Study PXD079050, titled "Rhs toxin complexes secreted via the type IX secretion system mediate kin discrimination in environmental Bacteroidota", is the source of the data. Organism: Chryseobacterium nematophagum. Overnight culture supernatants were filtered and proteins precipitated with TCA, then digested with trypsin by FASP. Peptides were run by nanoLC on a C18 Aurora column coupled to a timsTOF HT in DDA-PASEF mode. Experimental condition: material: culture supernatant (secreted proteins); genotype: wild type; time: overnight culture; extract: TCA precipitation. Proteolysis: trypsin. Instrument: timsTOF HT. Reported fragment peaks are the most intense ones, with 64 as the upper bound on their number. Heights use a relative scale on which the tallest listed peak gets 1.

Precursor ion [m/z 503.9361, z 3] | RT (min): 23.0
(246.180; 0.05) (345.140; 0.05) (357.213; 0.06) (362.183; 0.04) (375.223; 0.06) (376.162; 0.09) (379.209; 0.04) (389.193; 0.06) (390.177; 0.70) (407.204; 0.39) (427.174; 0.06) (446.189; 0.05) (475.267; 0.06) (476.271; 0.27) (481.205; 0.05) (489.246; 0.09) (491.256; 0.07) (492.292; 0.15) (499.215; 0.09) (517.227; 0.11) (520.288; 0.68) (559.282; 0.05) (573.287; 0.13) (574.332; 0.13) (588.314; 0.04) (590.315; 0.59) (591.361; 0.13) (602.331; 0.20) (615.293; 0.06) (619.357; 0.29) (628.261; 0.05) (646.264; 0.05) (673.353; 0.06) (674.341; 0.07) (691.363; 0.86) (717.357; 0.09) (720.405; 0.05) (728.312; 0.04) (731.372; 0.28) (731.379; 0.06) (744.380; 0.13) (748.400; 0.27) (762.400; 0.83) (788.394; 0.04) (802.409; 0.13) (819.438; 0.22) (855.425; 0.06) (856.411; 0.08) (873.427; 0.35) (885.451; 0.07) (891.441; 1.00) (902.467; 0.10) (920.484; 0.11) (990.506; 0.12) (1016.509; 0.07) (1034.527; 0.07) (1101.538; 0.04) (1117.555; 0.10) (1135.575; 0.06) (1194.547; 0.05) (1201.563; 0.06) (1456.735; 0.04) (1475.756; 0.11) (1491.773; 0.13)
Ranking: {"ITQIYEGTSEIQK": "60%"}
What each peak is:
(246.180; 0.05)[?] (345.140; 0.05)[?] (357.213; 0.06)[?] (362.183; 0.04)[?] (375.223; 0.06)[?] (376.162; 0.09)[?] (379.209; 0.04)[?] (389.193; 0.06)[?] (390.177; 0.70)[?] (407.204; 0.39)[?] (427.174; 0.06)[?] (446.189; 0.05)[?] (475.267; 0.06)[?] (476.271; 0.27)[?] (481.205; 0.05)[?] (489.246; 0.09)[?] (491.256; 0.07)[?] (492.292; 0.15)[?] (499.215; 0.09)[?] (517.227; 0.11)[?] (520.288; 0.68)[?] (559.282; 0.05)[?] (573.287; 0.13)[?] (574.332; 0.13)[?] (588.314; 0.04)[?] (590.315; 0.59)[?] (591.361; 0.13)[?] (602.331; 0.20)[?] (615.293; 0.06)[?] (619.357; 0.29)[b5] (628.261; 0.05)[?] (646.264; 0.05)[?] (673.353; 0.06)[?] (674.341; 0.07)[?] (691.363; 0.86)[?] (717.357; 0.09)[?] (720.405; 0.05)[?] (728.312; 0.04)[?] (731.372; 0.28)[b6-NH3] (731.379; 0.06)[?] (744.380; 0.13)[y7-H2O] (748.400; 0.27)[b6] (762.400; 0.83)[y7] (788.394; 0.04)[b7-NH3] (802.409; 0.13)[?] (819.438; 0.22)[?] (855.425; 0.06)[?] (856.411; 0.08)[?] (873.427; 0.35)[y8-H2O] (885.451; 0.07)[?] (891.441; 1.00)[y8] (902.467; 0.10)[?] (920.484; 0.11)[?] (990.506; 0.12)[?] (1016.509; 0.07)[?] (1034.527; 0.07)[?] (1101.538; 0.04)[?] (1117.555; 0.10)[?] (1135.575; 0.06)[?] (1194.547; 0.05)[?] (1201.563; 0.06)[?] (1456.735; 0.04)[?] (1475.756; 0.11)[?] (1491.773; 0.13)[?]